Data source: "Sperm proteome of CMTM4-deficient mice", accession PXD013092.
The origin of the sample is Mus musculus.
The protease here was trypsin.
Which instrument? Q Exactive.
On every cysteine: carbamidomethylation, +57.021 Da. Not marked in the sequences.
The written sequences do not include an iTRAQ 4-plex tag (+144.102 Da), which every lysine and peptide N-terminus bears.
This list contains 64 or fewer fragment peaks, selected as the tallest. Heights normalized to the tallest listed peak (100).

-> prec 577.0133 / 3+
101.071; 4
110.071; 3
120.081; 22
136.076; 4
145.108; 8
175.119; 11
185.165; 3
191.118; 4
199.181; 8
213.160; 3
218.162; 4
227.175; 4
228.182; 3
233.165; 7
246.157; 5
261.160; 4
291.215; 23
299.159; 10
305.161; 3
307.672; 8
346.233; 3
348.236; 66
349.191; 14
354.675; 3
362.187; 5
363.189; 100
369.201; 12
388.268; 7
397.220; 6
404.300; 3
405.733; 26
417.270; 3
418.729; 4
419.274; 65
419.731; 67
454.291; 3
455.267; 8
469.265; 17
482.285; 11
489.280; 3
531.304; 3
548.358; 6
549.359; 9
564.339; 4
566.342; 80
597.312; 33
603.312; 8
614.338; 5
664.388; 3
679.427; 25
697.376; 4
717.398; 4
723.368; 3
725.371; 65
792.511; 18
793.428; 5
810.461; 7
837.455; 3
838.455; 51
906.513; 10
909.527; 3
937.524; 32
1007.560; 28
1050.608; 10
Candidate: SHIDQLVLIFAGK
Confidence: high
Could also be: none
Modifications: only the fixed ones; Error: +0.2 ppm; Bond coverage: 11 of 12; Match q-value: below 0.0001; Source protein: Ubiquilin-1 (Ubqln1, Q8R317); Protein positions: 62-74; Protein's organism: Mus musculus; Precursor neutral mass: 1728.018 Da
Peak assignments: [(291.215, "y1 +K"), (348.236, "y2 +G"), (419.274, "y3 +A"), (566.342, "y4 +F"), (679.427, "y5 +I"), (792.511, "y6 +L"), (369.201, "b2 +SH"), (482.285, "b3 +I"), (597.312, "b4 +D"), (299.159, "b4^2+"), (725.371, "b5 +Q"), (363.189, "b5^2+"), (838.455, "b6 +L"), (419.731, "b6^2+"), (937.524, "b7 +V"), (469.265, "b7^2+"), (1050.608, "b8 +L"), (354.675, "b5-17^2+"), (454.291, "a3"), (697.376, "a5"), (810.461, "a6"), (909.527, "a7"), (185.165, "int LV-28"), (199.181, "int LI-28"), (213.160, "int LV"), (227.175, "int LI"), (233.165, "int IF-28"), (261.160, "int IF"), (101.071, "immonium Q"), (110.071, "immonium H"), (120.081, "immonium F"), (145.108, "whole tag")]